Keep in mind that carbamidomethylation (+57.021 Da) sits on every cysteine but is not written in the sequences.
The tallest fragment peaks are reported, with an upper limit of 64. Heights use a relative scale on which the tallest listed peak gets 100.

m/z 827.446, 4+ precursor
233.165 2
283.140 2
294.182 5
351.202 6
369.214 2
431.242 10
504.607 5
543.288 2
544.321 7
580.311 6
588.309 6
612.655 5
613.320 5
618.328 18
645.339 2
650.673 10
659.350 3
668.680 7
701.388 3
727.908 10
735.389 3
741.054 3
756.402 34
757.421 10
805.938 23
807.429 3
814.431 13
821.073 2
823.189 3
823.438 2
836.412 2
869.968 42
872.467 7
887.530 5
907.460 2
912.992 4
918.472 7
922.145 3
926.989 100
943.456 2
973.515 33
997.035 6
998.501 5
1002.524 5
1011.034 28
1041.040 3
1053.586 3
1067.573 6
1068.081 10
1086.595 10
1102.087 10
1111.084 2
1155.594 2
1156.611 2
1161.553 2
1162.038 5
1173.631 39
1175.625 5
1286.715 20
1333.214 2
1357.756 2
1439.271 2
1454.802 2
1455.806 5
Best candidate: HRELYLRVELSDVQNPAISITDNVLHFK [almost certain, 99%]
Modifications: none; Share of listed intensity explained: 78%; Bonds covered: 13 of 27; Protein: Very-long-chain (3R)-3-hydroxyacyl-CoA dehydratase 3 (Hacd3, Q8K2C9); Taxon: Mus musculus; Precursor neutral mass: 3305.755 Da; Residues the ladder does not order: H1-D12, D22-V24, F27-K28
Peaks accounted for: 294.182 -> y2, 431.242 -> y3, 544.321 -> y4, 872.467 -> y7, 973.515 -> y8, 1086.595 -> y9, 1173.631 -> y10, 1286.715 -> y11, 1357.756 -> y12, 1454.802 -> y13, 727.908 -> y13^2, 756.402 -> b12^2, 504.607 -> b12^3, 805.938 -> b13^2, 869.968 -> b14^2, 580.311 -> b14^3, 926.989 -> b15^2, 618.328 -> b15^3, 650.673 -> b16^3, 1011.034 -> b17^2, 1067.573 -> b18^2, 1111.084 -> b19^2, 741.054 -> b19^3, 1156.611 -> y10-NH3, 918.472 -> b15-NH3^2, 1002.524 -> b17-NH3^2, 1102.087 -> b19-H2O^2, 823.189 -> precursor-NH3^4, 283.140 -> internal-NPA, 369.214 -> internal-PAIS, 823.438 -> precursor-NH3^4 13C, 1068.081 -> b18^2 13C

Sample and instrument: Sample source (organism): Mus musculus. Recorded for this sample: material: primary hepatocytes; genotype: liver-specific Cluh knockout. The sample was digested using trypsin. Fragmentation by HCD; spectra measured on Q Exactive.